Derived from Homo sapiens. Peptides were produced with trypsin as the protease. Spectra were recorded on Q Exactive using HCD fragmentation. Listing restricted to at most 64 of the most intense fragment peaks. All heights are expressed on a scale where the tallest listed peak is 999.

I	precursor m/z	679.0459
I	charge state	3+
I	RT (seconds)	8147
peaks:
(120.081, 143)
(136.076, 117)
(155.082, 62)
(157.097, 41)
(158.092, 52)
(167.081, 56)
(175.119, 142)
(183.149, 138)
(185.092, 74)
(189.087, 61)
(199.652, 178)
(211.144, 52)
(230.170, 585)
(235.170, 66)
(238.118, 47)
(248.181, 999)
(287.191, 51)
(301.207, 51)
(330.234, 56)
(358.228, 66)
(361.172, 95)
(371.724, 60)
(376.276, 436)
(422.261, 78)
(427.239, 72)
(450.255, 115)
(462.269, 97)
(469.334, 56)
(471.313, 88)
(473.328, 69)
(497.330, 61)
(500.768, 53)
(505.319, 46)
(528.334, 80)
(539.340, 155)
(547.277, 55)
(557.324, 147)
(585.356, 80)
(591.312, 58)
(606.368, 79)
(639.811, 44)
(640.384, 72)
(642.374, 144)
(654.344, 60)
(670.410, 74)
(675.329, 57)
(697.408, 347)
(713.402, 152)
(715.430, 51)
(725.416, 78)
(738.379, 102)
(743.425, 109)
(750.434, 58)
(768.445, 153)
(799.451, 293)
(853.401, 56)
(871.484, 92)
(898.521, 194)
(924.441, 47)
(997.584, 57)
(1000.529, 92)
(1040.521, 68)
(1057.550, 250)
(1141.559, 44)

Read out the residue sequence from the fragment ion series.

Taking the precursor at m/z 679.0459 with its charge of 3+, we get a neutral mass of 2034.116 Da.

Beginning at water plus a proton (19.018), read the y ions from the C-terminus:
y1 376.276: +357.258 = K(+229.16)
y2 539.340: +163.064 = Y
y3 640.384: +101.044 = T
y4 697.408: +57.024 = G
y5 768.445: +71.037 = A
From the final y ion to the full peptide (MH+): 1266.68 = a gap that this step does not resolve

b ions: N-terminus first, starting mass one proton (1.007):
b1 301.207: +300.200 = A with the terminal +229.16
b2 358.228: +57.021 = G
b3 471.313: +113.085 = L/I
b4 528.334: +57.021 = G
b5 585.356: +57.022 = G
b6 642.374: +57.018 = G
b7 743.425: +101.051 = T
b8 871.484: +128.059 = Q
b9 1000.529: +129.045 = E
b10 1057.550: +57.021 = G

Across the two ladders, b 1057.550 to the complement of y 768.445: 210.14 = a gap consistent with L/I + P

The steps fix (tmt)-AGLGGGTQEG<gap 210.14>AGTYK(tmt), where a mass stands for residues that they leave open. L stands for leucine or isoleucine, which have the same mass.

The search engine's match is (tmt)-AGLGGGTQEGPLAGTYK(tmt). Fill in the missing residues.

210.14: PL, 210.137 by calculation
The whole peptide comes to 2034.115 Da, against 2034.116 measured.

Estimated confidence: very strong
Marked peaks: 136.076 = Y immonium | 230.170 = whole tag | 301.207 = b1 | 330.234 = a2 | 358.228 = b2 | 376.276 = y1 | 471.313 = b3 | 528.334 = b4 | 539.340 = y2 | 585.356 = b5 | 640.384 = y3 | 642.374 = b6 | 697.408 = y4 | 715.430 = a7 | 725.416 = b7-H2O | 743.425 = b7 | 750.434 = y5-H2O | 768.445 = y5 | 871.484 = b8 | 1000.529 = b9 | 1040.521 = b10-NH3 | 1057.550 = b10